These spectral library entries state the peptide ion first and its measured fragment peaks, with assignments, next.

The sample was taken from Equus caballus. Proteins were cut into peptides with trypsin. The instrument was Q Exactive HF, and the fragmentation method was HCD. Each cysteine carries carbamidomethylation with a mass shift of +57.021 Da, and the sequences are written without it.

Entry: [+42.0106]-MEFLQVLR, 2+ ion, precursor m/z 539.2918
• 100.577	55
• 102.055	443 (E immonium)
• 104.053	246 (M immonium)
• 120.081	504 (F immonium)
• 133.086	160
• 136.075	105
• 143.117	72
• 143.815	52
• 146.064	565 (a1)
• 147.113	69
• 158.049	55
• 158.093	57 (y1-NH3)
• 174.058	657 (b1)
• 175.119	568 (y1)
• 186.129	60
• 202.043	54
• 215.138	62
• 231.113	140
• 233.166	111
• 242.149	174 (int. LQ)
• 249.123	282 (int. EF-CO)
• 271.177	87 (y2-NH3)
• 277.117	132 (int. EF)
• 288.203	332 (y2)
• 294.495	54
• 297.158	64
• 301.416	111
• 301.455	89
• 303.101	635 (b2)
• 370.246	70 (y3-NH3)
• 387.272	460 (y3)
• 409.357	84
• 409.416	80
• 422.174	87 (a3)
• 450.169	122 (b3)
• 497.322	77 (y4-H2O)
• 498.306	190 (y4-NH3)
• 515.329	950 (y4)
• 601.057	65
• 628.413	999 (y5)
• 775.482	905 (y6)
• 886.521	116 (y7-H2O)
• 904.529	525 (y7)
Match probability: 99%

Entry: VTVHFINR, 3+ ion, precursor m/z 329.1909
• 101.071	43
• 110.071	609 (H immonium)
• 112.087	34 (R-NH3 immonium)
• 115.087	13
• 116.071	13
• 120.081	99 (F immonium)
• 128.107	78
• 129.102	134
• 130.087	45
• 132.080	16
• 136.076	45
• 138.066	27
• 138.092	20
• 141.102	17
• 143.118	23
• 147.113	33
• 155.118	34
• 157.109	14 (y1-H2O)
• 157.133	24
• 158.093	32 (y1-NH3)
• 164.118	17
• 166.061	84
• 173.129	521 (a2)
• 175.119	186 (y1)
• 183.113	119 (b2-H2O)
• 183.149	73
• 185.092	55
• 199.180	161
• 201.124	184 (b2)
• 209.140	35 (int. VH-CO)
• 211.145	23
• 213.087	27
• 215.114	23
• 216.098	14
• 220.108	50
• 227.176	23
• 229.117	68
• 233.165	40 (int. FI-CO)
• 237.135	120 (int. VH)
• 251.103	65
• 251.149	26
• 253.165	24
• 254.162	31
• 255.109	37
• 257.140	134 (int. HF-CO)
• 257.653	54
• 261.160	27 (int. FI)
• 265.129	17
• 272.136	107 (y2-NH3)
• 276.145	37
• 285.135	165 (int. HF)
• 289.162	110 (y2)
• 301.185	15
• 304.162	27
• 312.167	41
• 312.695	56
• 313.191	42
• 320.173	52 (int. TVH-H2O)
• 321.700	645
• 334.684	20
• 335.178	24 (y5-NH3 2+)
• 338.182	121 (int. TVH)
• 343.690	882 (y5 2+)
• 354.231	25
• 367.246	48
• 370.214	14
• 379.212	47
• 380.209	36
• 384.203	20 (int. VHF)
• 385.211	29
• 393.224	38 (y6 2+)
• 398.218	41 (int. HFI)
• 402.246	356 (y3)
• 404.215	19
• 415.228	24
• 417.246	45
• 432.257	136
• 435.750	15
• 443.748	32 (y7 2+)
• 468.293	23
• 485.250	17 (int. TVHF)
• 496.289	32
• 497.311	16
• 512.258	19 (int. HFIN)
• 514.299	185
• 527.328	29
• 528.318	31
• 532.288	57 (y4-NH3)
• 545.341	235
• 549.314	999 (y4)
• 610.404	46
• 624.380	15
• 625.365	40
• 626.350	16
• 629.326	17
• 642.393	483
• 669.342	35 (y5-NH3)
• 686.373	448 (y5)
• 757.421	56
• 785.435	13 (y6)
Match probability: 99%

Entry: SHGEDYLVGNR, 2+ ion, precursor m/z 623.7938
• 101.071	72
• 110.071	236 (H immonium)
• 113.071	69
• 120.081	38
• 129.102	369
• 130.087	102
• 131.081	36
• 133.043	73
• 136.076	55 (Y immonium)
• 141.103	78
• 143.118	97
• 147.113	143
• 152.082	57
• 158.093	66 (y1-NH3)
• 159.077	76
• 166.061	62
• 167.093	163 (int. HG-CO)
• 169.097	49
• 175.119	267 (y1)
• 179.092	47
• 186.124	65
• 187.107	40
• 189.069	112
• 195.089	116 (int. HG)
• 197.104	213 (a2)
• 200.139	40
• 204.080	61
• 204.134	167
• 207.087	61 (b2-H2O)
• 208.072	223
• 217.064	199
• 225.098	815 (b2)
• 226.098	40
• 226.119	65
• 228.134	46
• 232.140	52
• 239.150	47
• 240.134	56
• 244.129	36
• 244.166	48
• 257.160	76
• 258.144	148
• 261.156	44
• 264.108	38 (b3-H2O)
• 272.171	45
• 275.170	47
• 282.119	114 (b3)
• 314.182	73
• 315.166	130
• 317.164	104
• 322.188	65
• 332.192	53
• 336.118	35
• 341.219	42
• 346.183	115 (y3)
• 357.177	39
• 360.227	43
• 366.674	47
• 374.239	37
• 379.208	38
• 411.162	45 (b4)
• 445.254	97 (y4)
• 481.247	39
• 504.203	45
• 508.287	123
• 516.268	97
• 526.189	45 (b5)
• 558.339	92 (y5)
• 571.272	43 (y10-H2O 2+)
• 580.276	232 (y10 2+)
• 597.271	238
• 600.287	35
• 601.302	49
• 606.285	85
• 614.797	70
• 615.311	74
• 631.251	45
• 676.341	77
• 689.251	53 (b6)
• 699.367	35
• 703.273	47
• 721.398	279 (y6)
• 730.408	38
• 732.343	75
• 756.388	35
• 760.288	155
• 775.408	65
• 787.430	46
• 836.423	168 (y7)
• 845.389	40
• 847.381	59
• 873.366	84
• 891.451	42
• 903.459	135
• 965.465	138 (y8)
• 972.443	44
• 1005.466	36 (y9-NH3)
• 1016.533	41
• 1022.489	999 (y9)
• 1030.550	99
Match probability: 99%

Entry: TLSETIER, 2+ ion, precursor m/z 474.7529
• 101.071	112
• 102.055	28 (E immonium)
• 110.071	54
• 112.087	20 (R-NH3 immonium)
• 120.081	132
• 126.055	19
• 127.087	20
• 129.066	37
• 129.102	252
• 130.087	58
• 136.076	89
• 141.066	24
• 141.102	43
• 142.122	22
• 143.118	158
• 147.113	72
• 155.081	30
• 158.092	41 (y1-NH3)
• 159.076	31
• 161.038	18
• 167.095	22
• 169.097	23
• 169.133	22
• 170.092	26
• 171.077	67
• 171.113	21
• 173.128	25 (int. LS-CO)
• 175.119	220 (y1)
• 177.102	21
• 185.092	22
• 185.165	35
• 186.124	30
• 187.108	21
• 187.144	999 (a2)
• 189.087	71 (int. SE-CO)
• 190.065	65
• 193.097	48
• 197.129	22 (b2-H2O)
• 198.088	19
• 199.108	21
• 199.181	27
• 201.123	30 (int. LS)
• 204.134	111
• 213.087	21
• 215.139	151 (b2)
• 217.082	81 (int. SE)
• 232.140	32
• 233.165	39
• 234.124	18
• 240.134	23
• 244.166	24
• 248.107	18
• 256.202	19
• 258.144	31
• 260.145	31
• 261.102	54
• 261.156	26
• 269.123	20
• 287.135	30 (y2-NH3)
• 288.203	21
• 291.167	20
• 300.120	28 (int. SET-H2O)
• 304.162	32 (y2)
• 317.669	152
• 318.132	31 (int. SET)
• 319.163	19
• 333.086	20
• 345.225	37
• 366.195	255
• 388.219	20
• 413.202	27 (b4-H2O)
• 414.199	18
• 417.248	41 (y3)
• 431.217	18 (b4)
• 436.235	30
• 517.273	68
• 518.293	163 (y4)
• 537.278	89
• 566.297	18
• 566.797	26
• 575.291	18
• 598.324	20
• 616.338	81
• 617.325	30
• 626.330	19
• 628.345	18
• 629.326	21 (y5-H2O)
• 634.330	368
• 647.335	96 (y5)
• 687.417	28
• 714.360	21
• 716.361	52 (y6-H2O)
• 717.356	31
• 731.379	175
• 734.367	824 (y6)
• 737.361	18
• 744.352	31
• 831.408	20
• 847.457	27 (y7)
• 928.451	21
Match probability: 99%

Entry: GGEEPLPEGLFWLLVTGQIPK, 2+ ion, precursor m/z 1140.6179
• 120.081	175 (F immonium)
• 129.102	161 (y1-H2O)
• 147.113	167 (y1)
• 165.110	92
• 176.105	101
• 183.150	329 (int. PL-CO)
• 200.139	112
• 211.144	184 (int. PL)
• 227.103	198 (int. EP)
• 234.124	586
• 242.150	215 (int. QI)
• 244.093	253 (b3)
• 244.166	999 (y2)
• 256.600	100
• 259.092	288 (int. EE)
• 284.126	241 (int. PEG)
• 286.680	105
• 301.435	312
• 369.215	155
• 373.136	327 (b4)
• 397.201	183
• 408.227	167
• 409.240	200
• 409.302	222
• 441.198	424
• 470.188	375 (b5)
• 542.330	178 (y5)
• 544.281	146 (int. PEGLF)
• 555.280	164 (a6)
• 583.275	539 (b6)
• 643.381	517 (y6)
• 730.350	159
• 742.447	251 (y7)
• 840.454	114
• 843.431	224
• 845.482	134
• 849.477	220 (y15 2+)
• 849.981	310 (y15 2+ isotope)
• 855.527	309 (y8)
• 956.517	171
• 957.530	171
• 968.608	281 (y9)
• 1055.600	286
• 1154.685	311 (y10)
• 1167.647	163
• 1197.646	148
• 1301.758	366 (y11)
• 1302.796	125
• 1341.683	161
• 1454.797	193
• 1697.978	582 (y15)
Match probability: 99%